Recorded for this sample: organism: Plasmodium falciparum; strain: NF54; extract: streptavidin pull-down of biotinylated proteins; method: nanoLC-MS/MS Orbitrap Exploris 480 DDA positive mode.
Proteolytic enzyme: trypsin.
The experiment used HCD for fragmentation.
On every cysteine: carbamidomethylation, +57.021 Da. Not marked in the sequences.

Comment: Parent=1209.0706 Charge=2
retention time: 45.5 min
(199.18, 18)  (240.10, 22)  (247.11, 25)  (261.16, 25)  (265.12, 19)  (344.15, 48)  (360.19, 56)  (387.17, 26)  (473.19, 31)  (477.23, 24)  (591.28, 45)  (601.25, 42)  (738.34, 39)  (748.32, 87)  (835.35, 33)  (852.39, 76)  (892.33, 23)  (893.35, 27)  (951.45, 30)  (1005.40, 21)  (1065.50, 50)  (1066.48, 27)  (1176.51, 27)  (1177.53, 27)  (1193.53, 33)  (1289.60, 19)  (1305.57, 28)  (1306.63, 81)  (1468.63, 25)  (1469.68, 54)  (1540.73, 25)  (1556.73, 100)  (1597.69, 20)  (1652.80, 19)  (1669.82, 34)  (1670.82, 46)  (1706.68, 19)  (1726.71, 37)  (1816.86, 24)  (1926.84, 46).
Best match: DDIEQFISYLQNVNFNSENK
Match confidence: near certain, 99%
Not ruled out: none found
Modified residues: none; Chemical formula: C106H157N27O38; Calculated monoisotopic mass: 2416.1183 Da; Error: +3.5 ppm; Matched intensity: 66%; Bond coverage: 15 of 19; Neutral mass: 2416.127 Da; Residues whose order the peaks leave open: D1-I3, S17-E18, N19-K20
Fragment ions:
(199.18, 18)[none]  (240.10, 22)[none]  (247.11, 25)[none]  (261.16, 25)[y2+]  (265.12, 19)[none]  (344.15, 48)[b3+]  (360.19, 56)[none]  (387.17, 26)[none]  (473.19, 31)[b4+]  (477.23, 24)[y4+]  (591.28, 45)[y5+]  (601.25, 42)[b5+]  (738.34, 39)[y6+]  (748.32, 87)[b6+]  (835.35, 33)[y7-NH3+]  (852.39, 76)[y7+]  (892.33, 23)[none]  (893.35, 27)[none]  (951.45, 30)[y8+]  (1005.40, 21)[none]  (1065.50, 50)[y9+]  (1066.48, 27)[none]  (1176.51, 27)[y10-NH3+]  (1177.53, 27)[none]  (1193.53, 33)[y10+]  (1289.60, 19)[y11-NH3+]  (1305.57, 28)[none]  (1306.63, 81)[y11+]  (1468.63, 25)[none]  (1469.68, 54)[y12+]  (1540.73, 25)[none]  (1556.73, 100)[y13+]  (1597.69, 20)[none]  (1652.80, 19)[y14-NH3+]  (1669.82, 34)[y14+]  (1670.82, 46)[y14+ iso1]  (1706.68, 19)[none]  (1726.71, 37)[none]  (1816.86, 24)[y15+]  (1926.84, 46)[none].